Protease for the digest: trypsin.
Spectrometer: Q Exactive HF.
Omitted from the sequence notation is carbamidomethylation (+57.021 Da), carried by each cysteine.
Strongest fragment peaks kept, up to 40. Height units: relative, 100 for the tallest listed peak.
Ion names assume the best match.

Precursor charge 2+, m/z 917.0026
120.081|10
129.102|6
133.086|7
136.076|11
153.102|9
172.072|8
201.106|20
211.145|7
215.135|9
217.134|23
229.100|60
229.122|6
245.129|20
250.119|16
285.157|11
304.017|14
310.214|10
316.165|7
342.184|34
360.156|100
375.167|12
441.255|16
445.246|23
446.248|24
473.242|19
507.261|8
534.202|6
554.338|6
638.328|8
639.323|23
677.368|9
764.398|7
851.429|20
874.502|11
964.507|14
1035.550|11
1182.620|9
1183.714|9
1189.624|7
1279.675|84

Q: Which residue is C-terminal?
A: Lysine, i.e. K.

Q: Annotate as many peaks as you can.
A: 507.261 y4; 677.368 y6 +GI; 764.398 y7 +S; 851.429 y8 +S; 964.507 y9 +L; 1035.550 y10 +A; 1182.620 y11 +F; 1279.675 y12 +P; 310.214 b3 +VLP; 441.255 b4 +M; 554.338 b5 +L; 129.102 y1-18; 316.165 internal-PFA; 342.184 internal-LPM; 120.081 imm. F

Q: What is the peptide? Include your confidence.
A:
1. VLPMLPFALSSGICSLK [99%]

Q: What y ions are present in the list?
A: y4, y6, y7, y8, y9, y10, y11 and y12.

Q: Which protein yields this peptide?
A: RNB-like protein (HCBAA847_0415, A0AAI8QG74), residues 289 to 305.